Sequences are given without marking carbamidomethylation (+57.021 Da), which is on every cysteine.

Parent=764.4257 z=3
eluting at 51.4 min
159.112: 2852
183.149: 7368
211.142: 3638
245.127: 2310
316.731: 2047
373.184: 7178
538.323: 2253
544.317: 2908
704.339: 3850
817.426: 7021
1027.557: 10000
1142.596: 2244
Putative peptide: SVPFQPAPLLVDPLLCQQLR
Probability: 90%
Modifications: only the fixed ones | Calculated mass: 2290.2508 Da | Explained intensity: 92% | From protein: Cysteine-rich venom protein (A0A646QDZ8) | Protein positions: 43-62 | Neutral mass: 2290.255 Da | Order not fixed by the main ion series: S1-V11, P13-L14, Q17-R20
Assignments: {"a2": 159.11, "PL-CO internal": 183.15, "PL internal": 211.14, "PF internal": 245.13, "PFQ internal": 373.18, "y4": 544.32, "y5": 704.34, "y6": 817.43, "y8": 1027.56, "y9": 1142.60}

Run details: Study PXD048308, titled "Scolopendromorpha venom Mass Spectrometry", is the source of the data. Experimental condition: organism: Hemiscolopendra marginata; material: whole venom; extract: tryptic digest with spiked E. coli protein standards. Protein digestion was performed with trypsin. Measurements were performed with Q Exactive HF as the instrument.